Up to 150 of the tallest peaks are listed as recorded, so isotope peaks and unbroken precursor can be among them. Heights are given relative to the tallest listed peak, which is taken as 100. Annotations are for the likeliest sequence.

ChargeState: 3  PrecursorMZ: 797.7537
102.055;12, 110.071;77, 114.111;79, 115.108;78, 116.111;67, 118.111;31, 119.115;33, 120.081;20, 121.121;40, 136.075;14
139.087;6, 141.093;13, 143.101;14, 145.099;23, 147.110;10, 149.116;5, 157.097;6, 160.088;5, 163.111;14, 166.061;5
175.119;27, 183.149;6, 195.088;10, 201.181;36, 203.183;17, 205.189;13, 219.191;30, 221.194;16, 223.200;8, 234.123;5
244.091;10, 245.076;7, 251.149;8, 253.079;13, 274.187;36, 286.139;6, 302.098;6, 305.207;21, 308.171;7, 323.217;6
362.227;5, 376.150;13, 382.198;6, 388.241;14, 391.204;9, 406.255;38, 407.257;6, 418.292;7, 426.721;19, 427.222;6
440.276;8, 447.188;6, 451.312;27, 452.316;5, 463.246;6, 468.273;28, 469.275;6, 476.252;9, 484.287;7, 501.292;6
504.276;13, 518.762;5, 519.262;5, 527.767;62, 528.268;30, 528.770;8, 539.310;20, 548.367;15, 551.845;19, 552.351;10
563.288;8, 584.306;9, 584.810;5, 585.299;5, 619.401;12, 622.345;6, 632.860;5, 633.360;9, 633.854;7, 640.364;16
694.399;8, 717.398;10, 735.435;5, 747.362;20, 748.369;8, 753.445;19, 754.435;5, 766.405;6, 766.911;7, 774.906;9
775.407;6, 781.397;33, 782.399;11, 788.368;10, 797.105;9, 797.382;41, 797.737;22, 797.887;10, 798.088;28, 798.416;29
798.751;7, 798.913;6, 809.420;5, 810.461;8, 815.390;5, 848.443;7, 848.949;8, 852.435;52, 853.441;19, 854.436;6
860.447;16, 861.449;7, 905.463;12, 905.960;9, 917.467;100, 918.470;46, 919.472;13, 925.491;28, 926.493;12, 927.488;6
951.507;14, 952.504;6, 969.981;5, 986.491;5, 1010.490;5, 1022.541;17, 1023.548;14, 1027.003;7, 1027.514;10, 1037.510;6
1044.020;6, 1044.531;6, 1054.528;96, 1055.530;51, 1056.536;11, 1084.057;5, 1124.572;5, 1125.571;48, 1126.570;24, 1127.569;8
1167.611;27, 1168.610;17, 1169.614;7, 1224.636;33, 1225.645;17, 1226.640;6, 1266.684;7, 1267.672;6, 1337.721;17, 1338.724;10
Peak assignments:
- 102.06: Imm-E
- 110.07: Imm-H
- 114.11: tag reporter
- 115.11: tag reporter
- 116.11: tag reporter
- 118.11: tag reporter
- 119.12: tag reporter
- 121.12: tag reporter
- 136.08: Imm-Y
- 175.12: y1
- 195.09: int HG
- 244.09: int NE
- 245.08: int DE
- 251.15: int IH
- 274.19: y2
- 286.14: int LGD
- 302.10: int GDE
- 308.17: int IHG
- 440.28: a1
- 468.27: b1
- 469.28: b1 isotope
- 504.28: y4
- 518.76: y9-H2O²⁺
- 519.26: y9-H2O²⁺ isotope
- 527.77: y9²⁺
- 528.27: y9²⁺ isotope
- 528.77: y9²⁺ 2nd isotope
- 539.31: b2
- 584.31: y10²⁺
- 584.81: y10²⁺ isotope
- 622.35: b3-H2O
- 640.36: b3
- 735.44: b4-H2O
- 747.36: y6
- 748.37: y6 isotope
- 753.45: b4
- 766.41: b12²⁺
- 766.91: b12²⁺ isotope
- 810.46: b5
- 860.45: y7
- 861.45: y7 isotope
- 917.47: y8
- 918.47: y8 isotope
- 919.47: y8 2nd isotope
- 925.49: b6
- 926.49: b6 isotope
- 927.49: b6 2nd isotope
- 986.49: b16-NH3²⁺
- 1037.51: y9-NH3
- 1054.53: b7
- 1055.53: b7 isotope
- 1056.54: b7 2nd isotope
- 1125.57: b8
- 1126.57: b8 isotope
- 1127.57: b8 2nd isotope
- 1167.61: y10
- 1168.61: y10 isotope
- 1169.61: y10 2nd isotope
- 1224.64: b9
- 1225.65: b9 isotope
- 1226.64: b9 2nd isotope
- 1266.68: y11
- 1337.72: b10
- 1338.72: b10 isotope
Proposed sequence: (itraq8)-YATLGDEAVIHGINETEVR
Reliability: very strong
Modifications: an iTRAQ 8-plex tag on the N-terminus
Molecular formula: C97[13C]7H167N28[15N]O35
Precursor error: +0.3 ppm
Matched intensity: 58%
Protein: long-chain-fatty-acid--CoA ligase (C7M84_021341, A0A3R7PWQ1)
Taxon: Penaeus vannamei
Neutral mass: 2390.239 Da
Peptide ends: one end was not made by the enzyme
Stretches of unproven order: N14-E15, T16-E17

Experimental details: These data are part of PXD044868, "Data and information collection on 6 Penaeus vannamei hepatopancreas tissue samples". Sample origin: Penaeus vannamei. Conditions of this sample: material: hepatopancreas; treatment: white spot syndrome virus infection; time: 12 h post infection. Proteins were cut into peptides with trypsin. MS instrument: Q Exactive HF.